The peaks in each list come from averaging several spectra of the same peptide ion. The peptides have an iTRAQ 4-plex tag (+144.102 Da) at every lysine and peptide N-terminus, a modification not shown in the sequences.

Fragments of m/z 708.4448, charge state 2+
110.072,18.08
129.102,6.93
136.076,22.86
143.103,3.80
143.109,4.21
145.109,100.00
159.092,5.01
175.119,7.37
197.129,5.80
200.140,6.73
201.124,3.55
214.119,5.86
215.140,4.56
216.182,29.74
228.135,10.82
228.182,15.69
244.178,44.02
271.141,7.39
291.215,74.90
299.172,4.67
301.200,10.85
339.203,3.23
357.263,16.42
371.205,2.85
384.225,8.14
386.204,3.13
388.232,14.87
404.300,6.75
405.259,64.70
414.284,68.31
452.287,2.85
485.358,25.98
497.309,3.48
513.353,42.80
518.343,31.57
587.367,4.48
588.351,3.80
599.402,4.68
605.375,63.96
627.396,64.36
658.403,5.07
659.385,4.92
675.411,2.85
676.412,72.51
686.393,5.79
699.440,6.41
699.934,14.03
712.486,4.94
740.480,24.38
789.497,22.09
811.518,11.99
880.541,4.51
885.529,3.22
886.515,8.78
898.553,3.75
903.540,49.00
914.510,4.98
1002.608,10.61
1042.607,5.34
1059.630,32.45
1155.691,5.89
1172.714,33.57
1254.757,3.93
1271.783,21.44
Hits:
#1 VLGVNIASLNK | high, 99%
Molecular formula: C58[13C]6H114N16[15N]2O17 | Intensity explained: 86% | Cleavages seen: 10 of 10 | Protein match: Proliferating cell nuclear antigen 1 (PCNA1, P61074) | Protein's organism: Plasmodium falciparum | Stretches of unproven order: none
Matched peaks:
110.072,18.08 none
129.102,6.93 none
136.076,22.86 none
143.103,3.80 none
143.109,4.21 none
145.109,100.00 whole tag
159.092,5.01 none
175.119,7.37 none
197.129,5.80 none
200.140,6.73 NI-CO internal
201.124,3.55 SL internal
214.119,5.86 VN internal
215.140,4.56 none
216.182,29.74 a1
228.135,10.82 NI internal
228.182,15.69 none
244.178,44.02 b1
271.141,7.39 GVN internal
291.215,74.90 y1
299.172,4.67 NIA internal
301.200,10.85 none
339.203,3.23 none
357.263,16.42 b2
371.205,2.85 none
384.225,8.14 LGVN internal
386.204,3.13 NIAS internal
388.232,14.87 y2-NH3
404.300,6.75 none
405.259,64.70 y2
414.284,68.31 b3
452.287,2.85 none
485.358,25.98 a4
497.309,3.48 none
513.353,42.80 b4
518.343,31.57 y3
587.367,4.48 y4-H2O
588.351,3.80 y4-NH3
599.402,4.68 a5
605.375,63.96 y4
627.396,64.36 b5
658.403,5.07 y5-H2O
659.385,4.92 y5-NH3
675.411,2.85 none
676.412,72.51 y5
686.393,5.79 none
699.440,6.41 parent-H2O(2+)
699.934,14.03 parent-NH3(2+)
712.486,4.94 a6
740.480,24.38 b6
789.497,22.09 y6
811.518,11.99 b7
880.541,4.51 b8-H2O
885.529,3.22 y7-H2O
886.515,8.78 y7-NH3
898.553,3.75 b8
903.540,49.00 y7
914.510,4.98 none
1002.608,10.61 y8
1042.607,5.34 y9-NH3
1059.630,32.45 y9
1155.691,5.89 y10-NH3
1172.714,33.57 y10
1254.757,3.93 none
1271.783,21.44 none

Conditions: Source species: Plasmodium falciparum. Method used for fragmentation: HCD.